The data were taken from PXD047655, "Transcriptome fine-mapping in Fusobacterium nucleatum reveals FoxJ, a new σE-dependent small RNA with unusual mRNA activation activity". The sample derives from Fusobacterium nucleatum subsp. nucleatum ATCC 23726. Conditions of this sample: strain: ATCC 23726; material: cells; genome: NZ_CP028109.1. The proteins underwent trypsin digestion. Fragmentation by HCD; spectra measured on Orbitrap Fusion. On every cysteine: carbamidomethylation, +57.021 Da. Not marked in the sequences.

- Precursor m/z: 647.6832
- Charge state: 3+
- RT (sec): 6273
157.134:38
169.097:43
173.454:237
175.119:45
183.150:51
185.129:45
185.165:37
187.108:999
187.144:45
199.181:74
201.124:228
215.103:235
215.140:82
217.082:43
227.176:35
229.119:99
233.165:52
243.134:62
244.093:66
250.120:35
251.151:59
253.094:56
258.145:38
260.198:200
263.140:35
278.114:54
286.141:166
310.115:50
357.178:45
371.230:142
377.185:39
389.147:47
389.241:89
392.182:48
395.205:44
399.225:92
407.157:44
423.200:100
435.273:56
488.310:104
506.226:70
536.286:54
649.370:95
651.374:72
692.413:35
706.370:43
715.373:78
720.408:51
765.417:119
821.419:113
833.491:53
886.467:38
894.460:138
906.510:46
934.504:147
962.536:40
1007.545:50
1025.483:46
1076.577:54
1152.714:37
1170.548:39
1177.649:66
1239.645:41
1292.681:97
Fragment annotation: 260.198 (y2), 389.241 (y3), 488.310 (y4), 651.374 (y5), 765.417 (y6), 894.460 (y7), 1007.545 (y8), 1177.649 (y10), 1292.681 (y11), 715.373 (y12++), 215.103 (b2), 286.141 (b3), 399.225 (b4), 649.370 (b6), 821.419 (b8), 934.504 (b9), 371.230 (y3-H2O), 706.370 (y12-H2O++), 187.108 (a2), 258.145 (a3), 906.510 (a9), 157.134 (internal-AL-CO), 185.129 (internal-AL), 199.181 (internal-LI-CO), 201.124 (internal-VE-CO), 215.140 (internal-IE-CO), 227.176 (internal-LI), 229.119 (internal-VE), 243.134 (internal-IE), 244.093 (internal-EN), 250.120 (internal-NY-CO), 251.151 (internal-IH), 253.094 (internal-HN(+0.98)), 263.140 (internal-YV), 278.114 (internal-NY), 310.115 (internal-HN(+0.98)G), 357.178 (internal-IEN), 377.185 (internal-NYV), 389.147 (internal-ENY-H2O), 392.182 (internal-YVE), 407.157 (internal-ENY), 423.200 (internal-IHN(+0.98)G), 435.273 (internal-ALIH), 506.226 (internal-ENYV)
Top hit: DVALIHN(+0.98)GIIENYVEIK
Probability correct: 0.99
Formula: C88H141N21O28; Monoisotopic mass: 1940.0255 Da; Mass error: +1.2 ppm; Protein: Glutamine--fructose-6-phosphate aminotransferase [isomerizing] (glmS, Q8RG65); Order not fixed by the main ion series: D1-V2, I16-K17